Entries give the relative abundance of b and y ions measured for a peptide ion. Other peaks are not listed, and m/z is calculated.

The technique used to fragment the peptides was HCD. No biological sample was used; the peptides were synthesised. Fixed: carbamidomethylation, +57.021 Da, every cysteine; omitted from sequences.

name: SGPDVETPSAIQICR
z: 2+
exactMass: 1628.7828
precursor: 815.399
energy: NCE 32
moz: [175.119, 242.114, 335.150, 357.140, 448.234, 456.209, 472.753, 576.292, 585.251, 686.299, 689.376, 743.372, 760.413, 847.445, 944.498, 1045.546, 1174.589, 1273.657, 1388.684]
abundance: [3, 3, 5, 22, 4, 11, 1, 9, 4, 4, 5, 3, 4, 5, 100, 42, 56, 9, 4]
label: ["y1", "b3", "y2", "b4", "y3", "b5", "y8++", "y4", "b6", "b7", "y5", "y13++", "y6", "y7", "y8", "y9", "y10", "y11", "y12"]

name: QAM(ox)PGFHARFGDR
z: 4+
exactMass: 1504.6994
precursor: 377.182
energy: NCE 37
moz: [175.119, 200.103, 286.816, 290.146, 325.672, 335.839, 347.167, 361.191, 387.197, 429.720, 494.236, 503.254, 531.765, 580.291, 650.337]
abundance: [100, 2, 24, 6, 7, 2, 15, 60, 7, 40, 26, 19, 57, 15, 2]
label: ["y1", "b2", "y7+++", "y2", "y5++", "y8+++", "y3", "y6++", "y10+++", "y7++", "y4", "y8++", "y9++", "y10++", "y5"]

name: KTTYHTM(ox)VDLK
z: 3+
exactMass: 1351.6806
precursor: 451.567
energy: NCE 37
moz: [147.113, 230.150, 260.197, 316.164, 366.687, 375.224, 430.221, 440.205, 474.292, 494.261, 511.752, 547.253, 621.328, 631.320, 722.375, 732.367, 859.434]
abundance: [83, 3, 100, 5, 5, 11, 5, 4, 7, 4, 3, 3, 4, 5, 8, 1, 4]
label: ["y1", "b2", "y2", "b5++", "b6++", "y3", "y7++", "b7++", "y4", "b4", "y8++", "b9++", "y5", "b5", "y6", "b6", "y7"]

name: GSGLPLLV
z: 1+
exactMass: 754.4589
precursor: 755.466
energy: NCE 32
moz: [202.082, 231.170, 315.166, 344.254, 412.219, 441.307, 525.303, 638.387]
abundance: [9, 27, 15, 7, 16, 100, 33, 14]
label: ["b3", "y2", "b4", "y3", "b5", "y4", "b6", "b7"]

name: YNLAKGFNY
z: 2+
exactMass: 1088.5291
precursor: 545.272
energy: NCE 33
moz: [182.081, 278.114, 296.124, 391.198, 443.193, 462.235, 500.214, 590.330, 628.309, 647.351, 699.346, 794.420, 812.430, 908.462, 926.473]
abundance: [36, 100, 12, 17, 1, 6, 2, 1, 27, 3, 35, 6, 27, 4, 10]
label: ["y1", "b2", "y2", "b3", "y3", "b4", "y4", "b5", "y5", "b6", "y6", "b7", "y7", "b8", "y8"]

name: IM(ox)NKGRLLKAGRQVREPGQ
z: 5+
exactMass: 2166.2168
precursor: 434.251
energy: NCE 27
moz: [147.076, 261.127, 357.555, 358.697, 381.234, 415.239, 452.275, 471.781, 513.776, 535.829, 549.294, 555.660, 598.359, 613.342]
abundance: [100, 27, 36, 9, 9, 27, 18, 27, 36, 27, 64, 27, 9, 9]
label: ["y1", "b2", "b9+++", "b6++", "b10+++", "b7++", "b12+++", "b8++", "y9++", "b9++", "y10++", "y15+++", "y16+++", "y11++"]

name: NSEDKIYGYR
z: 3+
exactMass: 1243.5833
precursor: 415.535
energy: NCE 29
moz: [175.119, 202.082, 279.637, 331.125, 338.182, 395.204, 400.227, 446.152, 457.740, 522.261, 558.267, 565.777, 671.351, 687.331, 799.446, 914.473]
abundance: [17, 5, 9, 1, 8, 75, 8, 2, 11, 2, 100, 11, 34, 2, 4, 5]
label: ["y1", "b2", "y4++", "b3", "y2", "y3", "y6++", "b4", "y7++", "y8++", "y4", "y9++", "y5", "b6", "y6", "y7"]

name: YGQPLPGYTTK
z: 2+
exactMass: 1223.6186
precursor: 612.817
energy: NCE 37
moz: [147.113, 221.092, 248.160, 333.676, 349.151, 349.208, 512.271, 569.293, 666.346, 779.430, 876.483, 1061.563]
abundance: [4, 17, 5, 6, 10, 11, 5, 7, 100, 8, 26, 1]
label: ["y1", "b2", "y2", "y6++", "b3", "y3", "y4", "y5", "y6", "y7", "y8", "y10"]

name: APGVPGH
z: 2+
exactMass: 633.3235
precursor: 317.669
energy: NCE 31
moz: [156.077, 169.097, 213.098, 226.119, 282.150, 310.151, 409.219, 466.241]
abundance: [56, 4, 20, 3, 24, 100, 6, 10]
label: ["y1", "b2", "y2", "b3", "y6++", "y3", "y4", "y5"]

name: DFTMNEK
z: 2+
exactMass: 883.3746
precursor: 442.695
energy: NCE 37
moz: [147.113, 263.103, 276.155, 390.198, 521.239, 622.286]
abundance: [65, 22, 56, 100, 57, 86]
label: ["y1", "b2", "y2", "y3", "y4", "y5"]

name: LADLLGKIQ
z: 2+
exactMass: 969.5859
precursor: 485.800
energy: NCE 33
moz: [147.076, 185.128, 300.155, 388.255, 413.239, 429.258, 445.277, 558.361, 583.345, 671.445, 786.472, 857.509]
abundance: [1, 53, 73, 14, 12, 2, 73, 57, 8, 33, 100, 65]
label: ["y1", "b2", "b3", "y3", "b4", "y8++", "y4", "y5", "b6", "y6", "y7", "y8"]

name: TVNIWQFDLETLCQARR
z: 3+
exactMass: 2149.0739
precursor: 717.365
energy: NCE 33
moz: [175.119, 201.123, 315.166, 428.250, 452.743, 573.806, 614.330, 631.320, 690.346, 704.854, 768.883, 861.923, 918.465, 975.486]
abundance: [7, 23, 30, 4, 2, 28, 1, 6, 1, 18, 30, 100, 24, 79]
label: ["y1", "b2", "b3", "b4", "y7++", "y9++", "b5", "y10++", "y5", "y11++", "y12++", "y13++", "y14++", "y15++"]

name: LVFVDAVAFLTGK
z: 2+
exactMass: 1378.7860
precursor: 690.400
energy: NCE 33
moz: [147.113, 204.134, 213.160, 305.182, 360.228, 418.266, 459.297, 565.334, 574.324, 636.372, 645.361, 735.440, 806.477, 921.504, 1020.572, 1167.641, 1266.709]
abundance: [4, 13, 100, 36, 34, 25, 2, 25, 1, 37, 3, 19, 18, 59, 24, 34, 2]
label: ["y1", "y2", "b2", "y3", "b3", "y4", "b4", "y5", "b5", "y6", "b6", "y7", "y8", "y9", "y10", "y11", "y12"]